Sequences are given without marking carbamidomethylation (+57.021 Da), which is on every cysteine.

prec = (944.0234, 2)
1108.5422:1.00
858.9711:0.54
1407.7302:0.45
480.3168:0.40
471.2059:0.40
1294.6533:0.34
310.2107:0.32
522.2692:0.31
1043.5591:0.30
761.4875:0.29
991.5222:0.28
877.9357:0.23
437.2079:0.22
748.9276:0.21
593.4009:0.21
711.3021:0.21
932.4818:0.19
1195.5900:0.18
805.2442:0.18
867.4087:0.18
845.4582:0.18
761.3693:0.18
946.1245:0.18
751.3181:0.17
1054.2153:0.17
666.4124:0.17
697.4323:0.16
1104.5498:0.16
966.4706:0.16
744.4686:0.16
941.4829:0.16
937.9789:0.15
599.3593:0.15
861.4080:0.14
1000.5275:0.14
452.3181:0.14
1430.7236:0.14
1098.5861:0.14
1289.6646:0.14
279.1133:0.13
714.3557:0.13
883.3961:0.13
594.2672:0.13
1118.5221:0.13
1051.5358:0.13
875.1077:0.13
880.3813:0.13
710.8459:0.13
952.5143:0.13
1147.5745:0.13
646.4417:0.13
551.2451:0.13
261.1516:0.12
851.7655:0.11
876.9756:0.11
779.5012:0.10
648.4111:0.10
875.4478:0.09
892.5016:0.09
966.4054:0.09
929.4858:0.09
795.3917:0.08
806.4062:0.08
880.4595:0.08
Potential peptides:
- GIPLVLSVGALDMVNFGGK (highly likely)
Calculated monoisotopic mass: 1886.0336 Da | Matched intensity: 36% | Bond coverage: 8 of 18 | Neutral mass: 1886.032 Da | Stretches of unproven order: G1-I2, P3-V5, S7-V8, A10-L11, D12-V14, N15-F16, G17-K19
Peak annotations: y3+ (261.1516); internal PLV (310.2107); b5+ (480.3168); y5+ (522.2692); b6+ (593.4009); b8-H2O+ (761.4875); b8+ (779.5012); y17++ (858.9711); y8+ (867.4087); y10+ (1051.5358); y11+ (1108.5422); y13+ (1294.6533); y14+ (1407.7302)

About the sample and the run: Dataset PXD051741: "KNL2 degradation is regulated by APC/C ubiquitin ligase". Organism(s): Arabidopsis thaliana. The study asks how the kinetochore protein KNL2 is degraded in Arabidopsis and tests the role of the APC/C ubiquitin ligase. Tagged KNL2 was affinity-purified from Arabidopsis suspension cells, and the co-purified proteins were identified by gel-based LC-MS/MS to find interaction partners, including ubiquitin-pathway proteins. Digested with trypsin. Measured on maXis.